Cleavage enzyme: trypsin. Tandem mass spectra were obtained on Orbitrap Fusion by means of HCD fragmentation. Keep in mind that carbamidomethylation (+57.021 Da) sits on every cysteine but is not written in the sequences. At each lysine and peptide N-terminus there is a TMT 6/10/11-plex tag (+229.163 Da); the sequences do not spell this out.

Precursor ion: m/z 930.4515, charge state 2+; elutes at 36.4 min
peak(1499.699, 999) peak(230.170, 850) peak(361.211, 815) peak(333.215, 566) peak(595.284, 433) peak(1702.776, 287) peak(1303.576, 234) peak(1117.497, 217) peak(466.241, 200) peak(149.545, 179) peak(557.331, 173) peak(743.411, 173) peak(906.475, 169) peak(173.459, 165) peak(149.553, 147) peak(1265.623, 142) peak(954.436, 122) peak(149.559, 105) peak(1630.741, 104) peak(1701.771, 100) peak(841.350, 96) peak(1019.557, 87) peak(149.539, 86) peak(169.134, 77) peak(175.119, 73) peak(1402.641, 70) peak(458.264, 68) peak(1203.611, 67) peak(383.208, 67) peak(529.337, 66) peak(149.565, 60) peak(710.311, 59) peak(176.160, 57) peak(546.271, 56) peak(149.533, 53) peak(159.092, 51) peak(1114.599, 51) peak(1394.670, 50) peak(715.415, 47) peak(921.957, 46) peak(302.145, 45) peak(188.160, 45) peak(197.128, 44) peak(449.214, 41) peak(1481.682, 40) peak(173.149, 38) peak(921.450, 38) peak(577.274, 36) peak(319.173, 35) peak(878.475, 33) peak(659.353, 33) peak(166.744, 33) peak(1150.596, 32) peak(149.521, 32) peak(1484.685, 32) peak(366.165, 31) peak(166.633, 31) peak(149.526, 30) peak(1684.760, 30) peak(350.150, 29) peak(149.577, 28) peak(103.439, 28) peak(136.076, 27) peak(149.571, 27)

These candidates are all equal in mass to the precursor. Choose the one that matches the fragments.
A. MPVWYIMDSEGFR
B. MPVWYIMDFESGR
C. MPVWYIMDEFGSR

C
Per candidate, the matched b and y ions number 18 for A, 18 for B and 20 for C.

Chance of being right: 0.90
Peaks accounted for:
136.076	Imm-Y
159.092	Imm-W
169.134	internal-PV-CO
175.119	y1
197.128	internal-PV
230.170	intact tag
302.145	y3-NH3
319.173	y3
333.215	a1
350.150	internal-WY
361.211	b1
383.208	internal-PVW
449.214	y4-NH3
458.264	b2
466.241	y4
529.337	a3
546.271	internal-PVWY
557.331	b3
577.274	y5-H2O
595.284	y5
659.353	internal-PVWYI
710.311	y6
715.415	a4
743.411	b4
841.350	y7
878.475	a5
906.475	b5
921.450	parent-H2O^2
921.957	parent-H2O^2 M+1
954.436	y8
1019.557	b6
1117.497	y9
1150.596	b7
1265.623	b8
1303.576	y10
1394.670	b9
1402.641	y11
1481.682	y12-H2O
1499.699	y12